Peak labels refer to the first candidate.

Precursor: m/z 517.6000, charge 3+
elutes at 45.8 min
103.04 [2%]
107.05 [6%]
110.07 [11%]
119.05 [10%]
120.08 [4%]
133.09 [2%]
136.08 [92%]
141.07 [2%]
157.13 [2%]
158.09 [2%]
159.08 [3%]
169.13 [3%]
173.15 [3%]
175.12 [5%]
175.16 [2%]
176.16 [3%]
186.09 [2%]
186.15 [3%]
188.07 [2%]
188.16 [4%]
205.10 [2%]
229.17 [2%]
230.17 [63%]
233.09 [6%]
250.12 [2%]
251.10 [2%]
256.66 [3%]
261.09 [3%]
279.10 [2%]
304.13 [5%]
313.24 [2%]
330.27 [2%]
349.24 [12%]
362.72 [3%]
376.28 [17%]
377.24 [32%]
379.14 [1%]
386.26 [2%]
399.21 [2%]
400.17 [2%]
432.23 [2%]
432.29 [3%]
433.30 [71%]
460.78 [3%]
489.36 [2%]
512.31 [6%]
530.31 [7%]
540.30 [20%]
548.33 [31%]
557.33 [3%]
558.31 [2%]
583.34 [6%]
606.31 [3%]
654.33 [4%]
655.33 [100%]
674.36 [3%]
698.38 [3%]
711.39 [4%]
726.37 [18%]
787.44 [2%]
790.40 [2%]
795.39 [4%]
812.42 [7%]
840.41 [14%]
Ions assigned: 376.28 = y(1) | 433.30 = y(2) | 548.33 = y(3) | 711.39 = y(4) | 377.24 = b(1) | 540.30 = b(2) | 655.33 = b(3) | 726.37 = b(4) | 840.41 = b(5) | 530.31 = y(3)-H2O | 349.24 = a(1) | 512.31 = a(2) | 698.38 = a(4) | 812.42 = a(5) | 158.09 = AN-CO internal | 186.09 = AN internal | 251.10 = YD-CO internal | 279.10 = YD internal | 120.08 = F immonium | 136.08 = Y immonium | 230.17 = tag ion
Top candidate: [TMT6plex]-FYDANYDGK[TMT6plex] (very likely)
PTMs: a TMT 6/10/11-plex tag on the N-terminus and a TMT 6/10/11-plex tag on K9
Chemical formula: C66[13C]8H105N13[15N]2O21
Monoisotopic mass: 1549.7819 Da
Precursor error: -2.4 ppm
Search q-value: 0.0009
Observed mass: 1549.778 Da

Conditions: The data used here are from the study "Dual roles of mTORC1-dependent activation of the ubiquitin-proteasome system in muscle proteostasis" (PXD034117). The sample was obtained from Mus musculus. Protease for the digest: trypsin. Measured on Q Exactive HF.